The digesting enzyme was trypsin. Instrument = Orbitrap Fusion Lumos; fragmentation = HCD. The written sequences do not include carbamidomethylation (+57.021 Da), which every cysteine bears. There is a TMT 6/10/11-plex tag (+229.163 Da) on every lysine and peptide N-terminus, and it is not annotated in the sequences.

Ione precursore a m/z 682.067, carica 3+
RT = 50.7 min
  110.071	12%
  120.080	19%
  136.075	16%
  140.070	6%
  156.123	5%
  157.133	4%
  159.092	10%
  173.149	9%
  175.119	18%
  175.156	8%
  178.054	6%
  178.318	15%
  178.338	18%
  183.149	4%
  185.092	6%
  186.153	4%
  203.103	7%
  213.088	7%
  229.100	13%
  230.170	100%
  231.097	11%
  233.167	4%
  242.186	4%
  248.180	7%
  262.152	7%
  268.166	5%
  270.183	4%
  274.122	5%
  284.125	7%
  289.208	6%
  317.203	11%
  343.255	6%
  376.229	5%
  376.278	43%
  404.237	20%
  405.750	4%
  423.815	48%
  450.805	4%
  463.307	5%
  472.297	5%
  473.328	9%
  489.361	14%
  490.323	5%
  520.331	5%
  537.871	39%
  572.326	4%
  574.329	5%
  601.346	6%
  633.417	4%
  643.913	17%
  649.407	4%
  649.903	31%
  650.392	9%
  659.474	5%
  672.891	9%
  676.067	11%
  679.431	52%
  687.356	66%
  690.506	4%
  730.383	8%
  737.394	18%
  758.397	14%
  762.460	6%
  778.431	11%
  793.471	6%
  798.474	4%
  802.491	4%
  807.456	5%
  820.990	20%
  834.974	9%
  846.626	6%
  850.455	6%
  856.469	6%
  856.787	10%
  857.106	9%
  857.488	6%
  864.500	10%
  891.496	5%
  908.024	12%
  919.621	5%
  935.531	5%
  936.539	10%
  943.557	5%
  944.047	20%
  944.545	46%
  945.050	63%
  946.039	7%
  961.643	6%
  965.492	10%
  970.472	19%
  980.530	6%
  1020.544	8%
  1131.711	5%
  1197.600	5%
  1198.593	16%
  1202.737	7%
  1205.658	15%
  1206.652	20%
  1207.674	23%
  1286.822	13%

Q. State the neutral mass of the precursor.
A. Result 2043.179 Da; calc: (m/z − 1.00728) × 3.

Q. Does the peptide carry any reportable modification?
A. None to report.

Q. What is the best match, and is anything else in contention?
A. SSPADAPDIDKLK
Confidence: 0.99

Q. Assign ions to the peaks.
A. 376.278 -> y1, 489.361 -> y2, 846.626 -> y3, 423.815 -> y3²⁺, 961.643 -> y4, 537.871 -> y5²⁺, 1286.822 -> y7, 643.913 -> y7²⁺, 679.431 -> y8²⁺, 820.990 -> y11²⁺, 864.500 -> y12²⁺, 317.203 -> b1, 404.237 -> b2, 572.326 -> b4, 687.356 -> b5, 758.397 -> b6, 970.472 -> b8, 1198.593 -> b10, 778.431 -> b11²⁺, 834.974 -> b12²⁺, 289.208 -> a1, 676.067 -> parent-H2O³⁺, 284.125 -> internal PAD, 230.170 -> cleaved tag

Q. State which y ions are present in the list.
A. y1, y2, y3, y4, y5, y7, y8, y11 and y12.

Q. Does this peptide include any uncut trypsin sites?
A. Yes; the enzyme missed 1, after K11.